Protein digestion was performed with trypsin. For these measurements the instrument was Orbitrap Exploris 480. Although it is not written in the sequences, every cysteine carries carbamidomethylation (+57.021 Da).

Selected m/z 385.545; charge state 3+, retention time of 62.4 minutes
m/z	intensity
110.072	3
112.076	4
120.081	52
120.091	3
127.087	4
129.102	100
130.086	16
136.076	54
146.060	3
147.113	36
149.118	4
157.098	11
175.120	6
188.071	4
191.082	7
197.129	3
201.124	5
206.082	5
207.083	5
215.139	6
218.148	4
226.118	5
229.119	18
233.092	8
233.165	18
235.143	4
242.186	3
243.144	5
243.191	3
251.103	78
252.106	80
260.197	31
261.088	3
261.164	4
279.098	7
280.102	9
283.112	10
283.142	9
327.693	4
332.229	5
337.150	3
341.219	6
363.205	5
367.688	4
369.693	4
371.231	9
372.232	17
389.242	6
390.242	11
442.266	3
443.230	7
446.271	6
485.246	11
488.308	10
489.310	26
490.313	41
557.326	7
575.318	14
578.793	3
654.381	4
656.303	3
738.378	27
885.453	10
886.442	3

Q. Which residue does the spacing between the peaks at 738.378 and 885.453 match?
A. The residue matching the gap of 147.075 is phenylalanine (F), residue mass 147.068.

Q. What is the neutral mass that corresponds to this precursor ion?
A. Neutral mass = 3 × (m/z − 1.00728) = 1153.613 Da.

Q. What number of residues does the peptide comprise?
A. The peptide has 10 residues.

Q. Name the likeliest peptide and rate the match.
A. GVIFYENKGK [0.99]

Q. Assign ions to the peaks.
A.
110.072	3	unknown
112.076	4	unknown
120.081	52	imm F
120.091	3	unknown
127.087	4	unknown
129.102	100	a(2)
130.086	16	y(1)-NH3
136.076	54	imm Y
146.060	3	unknown
147.113	36	y(1)
149.118	4	unknown
157.098	11	b(2)
175.120	6	unknown
188.071	4	unknown
191.082	7	unknown
197.129	3	unknown
201.124	5	unknown
206.082	5	unknown
207.083	5	unknown
215.139	6	unknown
218.148	4	unknown
226.118	5	unknown
229.119	18	unknown
233.092	8	unknown
233.165	18	unknown
235.143	4	unknown
242.186	3	a(3)
243.144	5	unknown
243.191	3	unknown
251.103	78	unknown
252.106	80	unknown
260.197	31	unknown
261.088	3	unknown
261.164	4	unknown
279.098	7	unknown
280.102	9	unknown
283.112	10	unknown
283.142	9	unknown
327.693	4	unknown
332.229	5	y(3)
337.150	3	unknown
341.219	6	unknown
363.205	5	unknown
367.688	4	unknown
369.693	4	y(6)++
371.231	9	unknown
372.232	17	unknown
389.242	6	unknown
390.242	11	unknown
442.266	3	unknown
443.230	7	y(7)++
446.271	6	y(4)
485.246	11	unknown
488.308	10	unknown
489.310	26	unknown
490.313	41	unknown
557.326	7	unknown
575.318	14	y(5)
578.793	3	unknown
654.381	4	unknown
656.303	3	unknown
738.378	27	y(6)
885.453	10	y(7)
886.442	3	unknown

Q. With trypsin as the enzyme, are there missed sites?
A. Missed sites: 1, after K8.

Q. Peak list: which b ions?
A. b2.